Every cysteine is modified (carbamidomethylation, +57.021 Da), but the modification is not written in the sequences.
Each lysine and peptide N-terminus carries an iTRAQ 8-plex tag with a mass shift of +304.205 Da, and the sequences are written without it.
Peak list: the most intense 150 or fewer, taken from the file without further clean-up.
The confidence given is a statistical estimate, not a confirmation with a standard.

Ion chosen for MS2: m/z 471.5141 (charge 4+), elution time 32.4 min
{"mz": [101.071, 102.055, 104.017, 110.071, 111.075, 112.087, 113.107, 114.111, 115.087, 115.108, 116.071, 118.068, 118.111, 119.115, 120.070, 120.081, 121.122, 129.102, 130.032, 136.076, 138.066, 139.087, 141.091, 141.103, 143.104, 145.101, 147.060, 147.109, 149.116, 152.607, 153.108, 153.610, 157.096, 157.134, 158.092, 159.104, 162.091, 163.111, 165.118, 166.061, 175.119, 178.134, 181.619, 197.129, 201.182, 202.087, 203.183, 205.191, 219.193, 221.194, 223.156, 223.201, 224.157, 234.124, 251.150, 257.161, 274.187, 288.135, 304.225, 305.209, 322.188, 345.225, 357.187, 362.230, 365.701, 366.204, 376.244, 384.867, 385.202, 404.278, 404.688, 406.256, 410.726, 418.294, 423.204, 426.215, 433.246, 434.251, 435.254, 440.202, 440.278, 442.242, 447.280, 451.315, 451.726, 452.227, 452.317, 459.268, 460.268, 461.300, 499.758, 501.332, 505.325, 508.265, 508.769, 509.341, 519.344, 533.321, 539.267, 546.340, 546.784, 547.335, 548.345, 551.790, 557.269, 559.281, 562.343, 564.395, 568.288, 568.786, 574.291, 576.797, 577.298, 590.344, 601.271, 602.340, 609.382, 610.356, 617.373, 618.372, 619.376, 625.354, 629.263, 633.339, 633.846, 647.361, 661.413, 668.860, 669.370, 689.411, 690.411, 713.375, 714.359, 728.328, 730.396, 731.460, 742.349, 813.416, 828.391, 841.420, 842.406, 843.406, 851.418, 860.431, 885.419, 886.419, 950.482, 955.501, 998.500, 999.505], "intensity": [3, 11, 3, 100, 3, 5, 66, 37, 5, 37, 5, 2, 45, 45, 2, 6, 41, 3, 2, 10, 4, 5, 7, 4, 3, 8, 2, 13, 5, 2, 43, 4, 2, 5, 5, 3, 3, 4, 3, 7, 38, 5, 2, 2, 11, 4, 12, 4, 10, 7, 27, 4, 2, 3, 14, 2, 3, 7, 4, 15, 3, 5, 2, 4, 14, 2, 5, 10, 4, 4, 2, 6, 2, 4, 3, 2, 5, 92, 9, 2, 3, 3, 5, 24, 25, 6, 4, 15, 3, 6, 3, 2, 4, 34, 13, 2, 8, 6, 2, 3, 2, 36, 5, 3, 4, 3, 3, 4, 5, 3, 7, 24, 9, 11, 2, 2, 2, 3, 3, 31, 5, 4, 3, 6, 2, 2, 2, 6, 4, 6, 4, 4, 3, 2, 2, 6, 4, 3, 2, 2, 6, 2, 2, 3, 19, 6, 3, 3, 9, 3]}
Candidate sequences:
- EIAIHIGDRDNAVR	confident, 99%
Chemical formula: C73[13C]7H135N26[15N]O25; Mass error: -2.9 ppm; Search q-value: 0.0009; Protein's organism: Capra hircus; Observed mass: 1882.027 Da; Order taken from the database: G7-D8
Peak annotations:
- 102.055: imm(E)
- 110.071: imm(H)
- 111.075: imm(H) 13C
- 112.087: imm(R-NH3)
- 113.107: tag reporter
- 114.111: tag reporter
- 115.108: tag reporter
- 118.111: tag reporter
- 119.115: tag reporter
- 121.122: tag reporter
- 158.092: y1-NH3
- 175.119: y1
- 223.156: int IH-CO
- 224.157: int IH-CO 13C
- 251.150: int IH
- 257.161: y2-NH3
- 274.187: y2
- 322.188: int AIH
- 345.225: y3
- 357.187: y6-NH3++
- 365.701: y6++
- 366.204: y6++ 13C
- 384.867: y10+++
- 385.202: y10+++ 13C
- 406.256: a1
- 434.251: b1
- 435.254: b1 13C
- 442.242: y4-NH3
- 451.726: y8++
- 452.227: y8++ 13C
- 459.268: y4
- 460.268: y4 13C
- 499.758: y9-NH3++
- 508.265: y9++
- 508.769: y9++ 13C
- 519.344: a2
- 547.335: b2
- 557.269: y5-NH3
- 568.288: y10-NH3++
- 568.786: y10-NH3++ 13C
- 574.291: y5
- 576.797: y10++
- 577.298: y10++ 13C
- 618.372: b3
- 619.376: b3 13C
- 633.339: y11++
- 633.846: y11++ 13C
- 668.860: y12++
- 713.375: y6-NH3
- 730.396: y6
- 731.460: b4
- 828.391: y7-NH3
- 885.419: y8-NH3
- 886.419: y8-NH3 13C
- 998.500: y9-NH3
- 999.505: y9-NH3 13C

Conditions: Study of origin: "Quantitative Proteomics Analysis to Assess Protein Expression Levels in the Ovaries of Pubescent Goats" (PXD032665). Species: Capra hircus. Conditions of this sample: strain: Anhui white goat; material: ovary; itraq mix: prepubertal and pubertal ovaries. The peptides result from digestion with trypsin. Measurements were performed with Q Exactive HF as the instrument.